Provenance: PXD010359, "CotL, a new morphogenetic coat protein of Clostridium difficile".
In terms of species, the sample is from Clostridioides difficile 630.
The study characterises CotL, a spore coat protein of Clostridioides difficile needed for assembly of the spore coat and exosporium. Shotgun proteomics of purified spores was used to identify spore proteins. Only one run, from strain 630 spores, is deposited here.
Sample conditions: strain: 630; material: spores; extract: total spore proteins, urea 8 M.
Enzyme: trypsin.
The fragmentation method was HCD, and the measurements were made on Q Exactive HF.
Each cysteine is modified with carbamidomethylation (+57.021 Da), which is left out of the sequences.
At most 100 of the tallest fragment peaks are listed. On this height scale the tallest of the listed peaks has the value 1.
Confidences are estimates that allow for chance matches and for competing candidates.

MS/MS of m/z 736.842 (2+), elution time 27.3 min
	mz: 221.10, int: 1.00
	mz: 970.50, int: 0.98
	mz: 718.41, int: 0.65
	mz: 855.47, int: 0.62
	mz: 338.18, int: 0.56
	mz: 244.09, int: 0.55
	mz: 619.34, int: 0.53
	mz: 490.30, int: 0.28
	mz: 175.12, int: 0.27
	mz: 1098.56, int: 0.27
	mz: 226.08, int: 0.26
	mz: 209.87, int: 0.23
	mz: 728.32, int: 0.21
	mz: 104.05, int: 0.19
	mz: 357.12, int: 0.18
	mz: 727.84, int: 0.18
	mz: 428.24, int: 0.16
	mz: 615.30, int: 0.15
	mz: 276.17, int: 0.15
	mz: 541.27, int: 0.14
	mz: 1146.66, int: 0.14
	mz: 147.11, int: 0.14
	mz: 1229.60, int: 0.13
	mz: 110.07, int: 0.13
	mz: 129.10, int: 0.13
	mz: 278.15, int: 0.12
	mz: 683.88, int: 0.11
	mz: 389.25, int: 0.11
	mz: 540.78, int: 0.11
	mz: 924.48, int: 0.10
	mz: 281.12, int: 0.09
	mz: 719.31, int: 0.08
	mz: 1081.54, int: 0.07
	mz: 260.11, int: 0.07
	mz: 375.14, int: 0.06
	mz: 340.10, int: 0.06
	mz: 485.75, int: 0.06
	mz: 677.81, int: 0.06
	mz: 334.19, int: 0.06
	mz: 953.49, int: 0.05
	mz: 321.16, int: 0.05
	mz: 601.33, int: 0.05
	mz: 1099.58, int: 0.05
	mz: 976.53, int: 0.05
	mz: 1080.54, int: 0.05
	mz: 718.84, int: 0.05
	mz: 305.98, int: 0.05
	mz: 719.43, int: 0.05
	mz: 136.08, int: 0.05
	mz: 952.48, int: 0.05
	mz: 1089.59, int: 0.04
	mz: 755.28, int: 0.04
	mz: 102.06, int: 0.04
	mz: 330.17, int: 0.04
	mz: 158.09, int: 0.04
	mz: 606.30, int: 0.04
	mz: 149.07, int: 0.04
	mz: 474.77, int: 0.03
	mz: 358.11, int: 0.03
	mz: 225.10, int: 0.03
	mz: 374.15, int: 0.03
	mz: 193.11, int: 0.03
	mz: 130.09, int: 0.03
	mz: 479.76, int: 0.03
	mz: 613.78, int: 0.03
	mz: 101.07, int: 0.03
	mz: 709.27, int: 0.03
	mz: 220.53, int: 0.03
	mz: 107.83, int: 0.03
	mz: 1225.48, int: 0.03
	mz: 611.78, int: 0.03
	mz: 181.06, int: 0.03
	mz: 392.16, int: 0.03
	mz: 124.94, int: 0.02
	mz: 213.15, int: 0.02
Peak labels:
175.12 y1 +R
276.17 y2 +T
389.25 y3 +L
490.30 y4 +T
619.34 y5 +E
718.41 y6 +V
855.47 y7 +H
428.24 y7(2+)
970.50 y8 +N[+0.9840]
485.75 y8(2+)
1098.56 y9 +Q
1229.60 y10 +M
615.30 y10(2+)
244.09 b2 +EN
375.14 b3 +M
755.28 b6 +QN[+0.9840]H
158.09 y1-17
601.33 y5-18
952.48 y8-18
1080.54 y9-18
1081.54 y9-17
540.78 y9-18(2+)
541.27 y9-17(2+)
606.30 y10-18(2+)
226.08 b2-18
357.12 b3-18
358.11 b3-17
102.06 a1
727.84 parent-18(2+)
260.11 internal MQ
330.17 internal VET
101.07 Q immonium
104.05 M immonium
110.07 H immonium
Shortlist:
1. ENMQN[+0.9840]HVETLTR [almost certain]
Modified residues: deamidation on N5; Calculated mass: 1471.6725 Da; From protein: Cysteine desulfurase IscS (iscS2, Q18BE4); Neutral mass: 1471.669 Da; Residues whose order the peaks leave open: E1-N2